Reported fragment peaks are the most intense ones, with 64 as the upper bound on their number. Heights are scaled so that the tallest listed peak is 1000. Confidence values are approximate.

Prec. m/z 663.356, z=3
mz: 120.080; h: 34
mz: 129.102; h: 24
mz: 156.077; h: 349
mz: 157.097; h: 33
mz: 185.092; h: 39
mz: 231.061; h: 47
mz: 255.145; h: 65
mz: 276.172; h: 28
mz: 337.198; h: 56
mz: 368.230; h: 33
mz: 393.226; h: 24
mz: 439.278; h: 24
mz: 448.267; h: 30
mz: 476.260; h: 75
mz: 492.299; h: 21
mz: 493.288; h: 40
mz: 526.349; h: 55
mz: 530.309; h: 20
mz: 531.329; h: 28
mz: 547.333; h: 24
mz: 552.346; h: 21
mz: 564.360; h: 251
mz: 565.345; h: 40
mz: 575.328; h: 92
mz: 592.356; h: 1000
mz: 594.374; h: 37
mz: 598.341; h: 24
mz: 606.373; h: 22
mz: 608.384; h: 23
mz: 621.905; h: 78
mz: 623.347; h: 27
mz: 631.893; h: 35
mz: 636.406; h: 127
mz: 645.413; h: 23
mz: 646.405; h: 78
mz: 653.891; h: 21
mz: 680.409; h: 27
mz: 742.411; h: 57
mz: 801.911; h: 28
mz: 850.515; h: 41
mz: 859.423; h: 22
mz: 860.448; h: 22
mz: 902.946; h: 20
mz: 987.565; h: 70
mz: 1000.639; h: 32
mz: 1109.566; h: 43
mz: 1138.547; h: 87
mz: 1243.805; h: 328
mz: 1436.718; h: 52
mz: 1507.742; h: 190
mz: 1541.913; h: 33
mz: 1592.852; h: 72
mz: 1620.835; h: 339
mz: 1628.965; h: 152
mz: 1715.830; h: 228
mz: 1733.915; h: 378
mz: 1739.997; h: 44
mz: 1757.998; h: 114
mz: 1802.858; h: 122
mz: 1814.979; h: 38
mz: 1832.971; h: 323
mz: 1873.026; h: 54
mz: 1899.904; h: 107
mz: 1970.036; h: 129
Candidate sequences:
* DDESGQKKLHGLQAILVH, 0.99
Modifications: none | Monoisotopic mass: 1987.0487 Da | Explained intensity: 41% | Backbone bonds with an ion: 12 of 17 | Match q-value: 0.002 | Protein's organism: Homo sapiens
Assigned peaks:
mz: 120.080; h: 34; annotation: ?
mz: 129.102; h: 24; annotation: ?
mz: 156.077; h: 349; annotation: y1
mz: 157.097; h: 33; annotation: ?
mz: 185.092; h: 39; annotation: ?
mz: 231.061; h: 47; annotation: b2
mz: 255.145; h: 65; annotation: y2
mz: 276.172; h: 28; annotation: ?
mz: 337.198; h: 56; annotation: ?
mz: 368.230; h: 33; annotation: y3
mz: 393.226; h: 24; annotation: ?
mz: 439.278; h: 24; annotation: ?
mz: 448.267; h: 30; annotation: ?
mz: 476.260; h: 75; annotation: ?
mz: 492.299; h: 21; annotation: ?
mz: 493.288; h: 40; annotation: ?
mz: 526.349; h: 55; annotation: ?
mz: 530.309; h: 20; annotation: ?
mz: 531.329; h: 28; annotation: ?
mz: 547.333; h: 24; annotation: ?
mz: 552.346; h: 21; annotation: y5
mz: 564.360; h: 251; annotation: ?
mz: 565.345; h: 40; annotation: ?
mz: 575.328; h: 92; annotation: ?
mz: 592.356; h: 1000; annotation: ?
mz: 594.374; h: 37; annotation: ?
mz: 598.341; h: 24; annotation: ?
mz: 606.373; h: 22; annotation: y11-NH3++
mz: 608.384; h: 23; annotation: ?
mz: 621.905; h: 78; annotation: ?
mz: 623.347; h: 27; annotation: ?
mz: 631.893; h: 35; annotation: ?
mz: 636.406; h: 127; annotation: ?
mz: 645.413; h: 23; annotation: ?
mz: 646.405; h: 78; annotation: ?
mz: 653.891; h: 21; annotation: ?
mz: 680.409; h: 27; annotation: y6
mz: 742.411; h: 57; annotation: ?
mz: 801.911; h: 28; annotation: b15-H2O++
mz: 850.515; h: 41; annotation: y8
mz: 859.423; h: 22; annotation: ?
mz: 860.448; h: 22; annotation: ?
mz: 902.946; h: 20; annotation: ?
mz: 987.565; h: 70; annotation: y9
mz: 1000.639; h: 32; annotation: ?
mz: 1109.566; h: 43; annotation: ?
mz: 1138.547; h: 87; annotation: b10
mz: 1243.805; h: 328; annotation: ?
mz: 1436.718; h: 52; annotation: b13
mz: 1507.742; h: 190; annotation: b14
mz: 1541.913; h: 33; annotation: y14
mz: 1592.852; h: 72; annotation: ?
mz: 1620.835; h: 339; annotation: b15
mz: 1628.965; h: 152; annotation: y15
mz: 1715.830; h: 228; annotation: ?
mz: 1733.915; h: 378; annotation: b16
mz: 1739.997; h: 44; annotation: y16-H2O
mz: 1757.998; h: 114; annotation: y16
mz: 1802.858; h: 122; annotation: ?
mz: 1814.979; h: 38; annotation: b17-H2O
mz: 1832.971; h: 323; annotation: b17
mz: 1873.026; h: 54; annotation: y17
mz: 1899.904; h: 107; annotation: ?
mz: 1970.036; h: 129; annotation: ?

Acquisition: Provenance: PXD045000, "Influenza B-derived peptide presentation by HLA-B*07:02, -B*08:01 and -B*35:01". Source organism: Homo sapiens. Experimental condition: strain: C1R.B*07:02; material: B-lymphoblastoid cells; genotype: transfected with HLA-B*07:02; treatment: uninfected; extract: HLA class I peptides immunopurified with W6/32 antibody; fraction: pool 1. Protease digestion: not performed. Acquisition was done on Q Exactive.